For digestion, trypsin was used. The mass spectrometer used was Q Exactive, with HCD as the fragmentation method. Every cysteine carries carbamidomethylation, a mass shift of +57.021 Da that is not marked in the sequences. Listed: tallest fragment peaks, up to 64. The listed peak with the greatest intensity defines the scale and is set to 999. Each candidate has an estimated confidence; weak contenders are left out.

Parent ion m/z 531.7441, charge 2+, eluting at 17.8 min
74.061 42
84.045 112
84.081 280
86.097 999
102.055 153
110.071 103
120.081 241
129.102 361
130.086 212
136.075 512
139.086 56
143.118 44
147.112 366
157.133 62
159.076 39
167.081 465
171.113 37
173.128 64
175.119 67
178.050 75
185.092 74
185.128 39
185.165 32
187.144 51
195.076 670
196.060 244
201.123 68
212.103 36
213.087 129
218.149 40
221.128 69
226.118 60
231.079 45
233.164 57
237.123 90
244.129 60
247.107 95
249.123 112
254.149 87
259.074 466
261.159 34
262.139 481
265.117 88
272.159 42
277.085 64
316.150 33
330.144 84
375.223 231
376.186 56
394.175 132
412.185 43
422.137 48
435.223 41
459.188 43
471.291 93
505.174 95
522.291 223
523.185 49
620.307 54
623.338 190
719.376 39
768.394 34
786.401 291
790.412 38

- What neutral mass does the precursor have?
  1061.474 Da, found by subtracting 1.00728 from the m/z and multiplying the difference by 2.

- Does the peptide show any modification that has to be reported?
  Yes. To report: oxidation on M2.

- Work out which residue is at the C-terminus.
  Residue: lysine (K).

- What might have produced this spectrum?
  * EM[Oxidation]YTFLDK - 99%

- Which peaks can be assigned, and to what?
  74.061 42 immonium T
84.045 112 immonium E-H2O
84.081 280 immonium K-NH3
86.097 999 immonium L/I
102.055 153 a1
110.071 103 unknown
120.081 241 immonium F
129.102 361 y1-H2O
130.086 212 y1-NH3
136.075 512 immonium Y
139.086 56 unknown
143.118 44 unknown
147.112 366 y1
157.133 62 unknown
159.076 39 unknown
167.081 465 unknown
171.113 37 unknown
173.128 64 unknown
175.119 67 unknown
178.050 75 unknown
185.092 74 unknown
185.128 39 unknown
185.165 32 unknown
187.144 51 unknown
195.076 670 unknown
196.060 244 unknown
201.123 68 unknown
212.103 36 unknown
213.087 129 b2-CH4SO
218.149 40 unknown
221.128 69 TF-CO internal
226.118 60 unknown
231.079 45 unknown
233.164 57 FL-CO internal
237.123 90 YT-CO internal
244.129 60 y2-H2O
247.107 95 YT-H2O internal
249.123 112 TF internal
254.149 87 unknown
259.074 466 b2-H2O
261.159 34 FL internal
262.139 481 y2
265.117 88 YT internal
272.159 42 unknown
277.085 64 b2
316.150 33 unknown
330.144 84 unknown
375.223 231 y3
376.186 56 FLD internal
394.175 132 YTF-H2O internal
412.185 43 YTF internal
422.137 48 b3-H2O
435.223 41 unknown
459.188 43 unknown
471.291 93 unknown
505.174 95 unknown
522.291 223 y4
523.185 49 b4-H2O
620.307 54 unknown
623.338 190 y5
719.376 39 unknown
768.394 34 y6-H2O
786.401 291 y6
790.412 38 unknown